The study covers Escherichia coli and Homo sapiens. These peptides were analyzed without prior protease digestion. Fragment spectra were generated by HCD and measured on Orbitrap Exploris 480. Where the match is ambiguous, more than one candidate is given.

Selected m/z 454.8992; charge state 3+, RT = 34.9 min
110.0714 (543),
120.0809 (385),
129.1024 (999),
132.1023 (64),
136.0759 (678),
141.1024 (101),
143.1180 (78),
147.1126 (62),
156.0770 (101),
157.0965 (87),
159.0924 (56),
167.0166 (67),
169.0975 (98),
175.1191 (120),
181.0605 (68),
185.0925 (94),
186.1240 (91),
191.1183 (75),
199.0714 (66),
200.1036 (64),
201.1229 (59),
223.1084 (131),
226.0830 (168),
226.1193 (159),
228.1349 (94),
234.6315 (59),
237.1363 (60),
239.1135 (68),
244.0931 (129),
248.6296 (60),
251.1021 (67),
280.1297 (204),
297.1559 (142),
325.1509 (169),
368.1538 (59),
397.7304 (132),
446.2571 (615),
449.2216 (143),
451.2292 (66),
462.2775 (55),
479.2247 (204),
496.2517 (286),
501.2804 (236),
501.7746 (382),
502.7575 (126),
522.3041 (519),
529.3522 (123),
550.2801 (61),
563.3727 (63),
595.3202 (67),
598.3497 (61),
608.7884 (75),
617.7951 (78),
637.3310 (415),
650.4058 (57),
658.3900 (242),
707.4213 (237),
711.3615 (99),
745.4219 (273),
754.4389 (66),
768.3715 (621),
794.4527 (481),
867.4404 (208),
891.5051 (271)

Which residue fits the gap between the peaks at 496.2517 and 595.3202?
Between the peaks lies a gap of 99.0685, matching valine (V), for which the residue mass is 99.0684.

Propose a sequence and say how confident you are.
KETHVMDYRAL
Confidence in the match: 99%

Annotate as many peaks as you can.
110.0714: immonium H
132.1023: y1
136.0759: immonium Y
248.6296: b4++
368.1538: internal ETH
449.2216: parent-NH3+++
479.2247: b4-NH3
496.2517: b4
502.7575: y8++
522.3041: y4
595.3202: b5
608.7884: y10-H2O++
617.7951: y10++
637.3310: y5
768.3715: y6
867.4404: y7

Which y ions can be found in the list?
y1, y4, y5, y6, y7, y8 and y10.